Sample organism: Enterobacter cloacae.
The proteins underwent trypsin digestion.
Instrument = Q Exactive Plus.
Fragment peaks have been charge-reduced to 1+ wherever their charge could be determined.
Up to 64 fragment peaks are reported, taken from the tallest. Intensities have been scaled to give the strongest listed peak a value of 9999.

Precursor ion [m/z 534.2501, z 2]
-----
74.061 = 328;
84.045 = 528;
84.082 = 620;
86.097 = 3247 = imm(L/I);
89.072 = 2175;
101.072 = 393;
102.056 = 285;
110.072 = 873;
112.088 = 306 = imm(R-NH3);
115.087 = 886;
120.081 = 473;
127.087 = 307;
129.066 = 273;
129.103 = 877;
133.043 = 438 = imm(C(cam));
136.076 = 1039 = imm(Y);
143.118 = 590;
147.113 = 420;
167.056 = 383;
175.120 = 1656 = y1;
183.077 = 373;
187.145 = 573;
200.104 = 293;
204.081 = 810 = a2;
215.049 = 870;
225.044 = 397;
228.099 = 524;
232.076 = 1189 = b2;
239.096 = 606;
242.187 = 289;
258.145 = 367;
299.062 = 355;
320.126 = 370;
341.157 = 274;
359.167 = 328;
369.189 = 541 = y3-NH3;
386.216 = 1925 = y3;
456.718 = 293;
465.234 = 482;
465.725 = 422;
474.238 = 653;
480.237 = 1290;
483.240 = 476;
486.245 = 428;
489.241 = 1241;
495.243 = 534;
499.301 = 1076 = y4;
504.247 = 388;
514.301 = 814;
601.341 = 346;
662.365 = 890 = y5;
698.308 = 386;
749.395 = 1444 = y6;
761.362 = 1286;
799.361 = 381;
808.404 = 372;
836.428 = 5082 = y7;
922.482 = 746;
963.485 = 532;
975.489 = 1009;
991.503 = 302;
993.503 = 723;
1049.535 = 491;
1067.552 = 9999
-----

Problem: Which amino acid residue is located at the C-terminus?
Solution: R, that is, arginine.

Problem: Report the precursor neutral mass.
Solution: First m/z − 1.00728, then × 2: 1066.486 Da.

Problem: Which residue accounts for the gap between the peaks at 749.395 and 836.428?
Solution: The gap amounts to 87.033; the matching residue is serine (S) at residue mass 87.032.

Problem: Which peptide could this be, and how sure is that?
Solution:
#1 AC[+57.0215]SSYLPNR [99%]

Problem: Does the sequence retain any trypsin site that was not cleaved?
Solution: None.